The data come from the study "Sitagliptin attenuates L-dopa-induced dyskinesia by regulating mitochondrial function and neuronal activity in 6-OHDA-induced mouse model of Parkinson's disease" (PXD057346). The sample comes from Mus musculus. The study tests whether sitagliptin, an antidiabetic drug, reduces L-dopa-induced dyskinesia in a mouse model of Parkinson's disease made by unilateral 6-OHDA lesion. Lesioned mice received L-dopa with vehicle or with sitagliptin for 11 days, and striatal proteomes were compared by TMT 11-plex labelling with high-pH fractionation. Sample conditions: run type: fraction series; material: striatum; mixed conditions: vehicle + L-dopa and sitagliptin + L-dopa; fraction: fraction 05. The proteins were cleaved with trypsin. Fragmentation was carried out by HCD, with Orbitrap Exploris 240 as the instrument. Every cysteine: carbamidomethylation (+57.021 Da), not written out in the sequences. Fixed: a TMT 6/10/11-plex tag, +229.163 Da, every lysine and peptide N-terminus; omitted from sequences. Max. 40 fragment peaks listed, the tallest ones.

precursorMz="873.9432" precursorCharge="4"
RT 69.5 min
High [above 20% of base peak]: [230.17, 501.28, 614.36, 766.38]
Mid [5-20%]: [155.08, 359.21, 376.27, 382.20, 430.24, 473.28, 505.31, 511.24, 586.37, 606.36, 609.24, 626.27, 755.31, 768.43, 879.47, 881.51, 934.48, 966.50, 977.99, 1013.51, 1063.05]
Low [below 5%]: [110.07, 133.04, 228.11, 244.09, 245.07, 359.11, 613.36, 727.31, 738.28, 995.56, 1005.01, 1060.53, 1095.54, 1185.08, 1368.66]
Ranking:
1) EAAIPGLNEDEVASGKTEQESLCTEK	99%
PTMs: only the fixed ones; Elemental formula: C139[13C]12H249N34[15N]3O54S; Protein match: Nuclear autoantigenic sperm protein (Nasp, Q99MD9); Stretches of unproven order: P5-G6, D10-E11, G15-Q19
Ion assignments:
| m/z | ion |
|---|---|
| 614.36 | b4 |
| 501.28 | b3 |
| 230.17 | cleaved tag |
| 766.38 | y4 |
| 768.43 | b6 |
| 1013.51 | y14^2 |
| 606.36 | y3 |
| 505.31 | y2 |
| 626.27 | int. PGLNED |
| 881.51 | b7 |
| 376.27 | y1 |
| 977.99 | y13^2 |
| 511.24 | int. PGLNE |
| 586.37 | a4 |
| 934.48 | y12^2 |
| 382.20 | int. PGLN |
| 430.24 | b2 |
| 966.50 | y6 |
| 879.47 | y5 |
| 359.21 | b1 |
| 155.08 | int. PG |
| 1063.05 | y15^2 |
| 473.28 | a3 |
| 244.09 | int. NE |
| 995.56 | b8 |
| 1368.66 | b11 |
| 245.07 | int. ED |
| 1095.54 | y7 |
| 359.11 | int. NED |
| 1185.08 | y17^2 |
| 133.04 | imm(C(cam)) |